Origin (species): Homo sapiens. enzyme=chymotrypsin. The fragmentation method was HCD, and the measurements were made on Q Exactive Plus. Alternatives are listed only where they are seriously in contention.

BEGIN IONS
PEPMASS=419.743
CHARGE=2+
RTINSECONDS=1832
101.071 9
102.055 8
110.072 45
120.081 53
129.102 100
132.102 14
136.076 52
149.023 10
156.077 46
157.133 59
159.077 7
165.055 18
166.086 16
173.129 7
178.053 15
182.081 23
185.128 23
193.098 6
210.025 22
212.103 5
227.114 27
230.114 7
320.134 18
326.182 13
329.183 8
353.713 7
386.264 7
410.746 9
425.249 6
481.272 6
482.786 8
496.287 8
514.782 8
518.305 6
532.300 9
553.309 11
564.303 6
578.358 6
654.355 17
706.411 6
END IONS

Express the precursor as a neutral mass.
837.471 Da, found by subtracting 1.00728 from the m/z and multiplying the difference by 2.

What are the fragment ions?
156.077	y1
227.114	y2
326.182	y3
425.249	y4
496.287	y5
553.309	y6
654.355	y7
185.128	b2
157.133	a2
212.103	int(TGA-H2O)
230.114	int(TGA)
329.183	int(TGAV)
110.072	H immonium

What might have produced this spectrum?
1. ALTGAVVAH (prob. 99%)

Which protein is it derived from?
E3 ubiquitin-protein ligase synoviolin (SYVN1, Q86TM6), residues 13 to 21.

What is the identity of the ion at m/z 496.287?
The m/z 496.287 peak is y5, meaning the last 5 residues (AVVAH), charge 1+.

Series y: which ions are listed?
y1, y2, y3, y4, y5, y6 and y7.

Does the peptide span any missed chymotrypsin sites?
1, on the C-terminal side of L2.